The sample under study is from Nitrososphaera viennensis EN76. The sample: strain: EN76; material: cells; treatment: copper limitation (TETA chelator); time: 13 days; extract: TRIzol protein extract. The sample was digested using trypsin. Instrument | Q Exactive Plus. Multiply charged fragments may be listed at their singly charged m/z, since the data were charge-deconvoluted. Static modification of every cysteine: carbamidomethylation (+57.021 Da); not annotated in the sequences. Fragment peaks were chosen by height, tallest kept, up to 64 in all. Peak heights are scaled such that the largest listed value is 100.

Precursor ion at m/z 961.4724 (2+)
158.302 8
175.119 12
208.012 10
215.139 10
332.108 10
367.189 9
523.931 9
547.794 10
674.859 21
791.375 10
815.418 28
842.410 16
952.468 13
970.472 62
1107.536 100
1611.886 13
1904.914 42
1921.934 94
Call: ELSEDKIHQYGVNSFR
Certainty: 90%
PTMs: none
Formula: C84H128N24O28
Calculated monoisotopic mass: 1920.9330 Da
Explained intensity: 77%
Cleavages seen: 5 of 15
Organism: Nitrososphaera viennensis
Observed mass: 1920.930 Da
Order not fixed by the main ion series: E1-D5, K6-I7, Y10-F15
Fragment ions: [(1107.536, "y(9)"), (1921.934, "parent"), (970.472, "y(8)"), (815.418, "b(7)"), (674.859, "y(11)^2"), (842.410, "y(7)"), (952.468, "b(8)"), (175.119, "y(1)"), (215.139, "a(2)"), (332.108, "internal-SED")]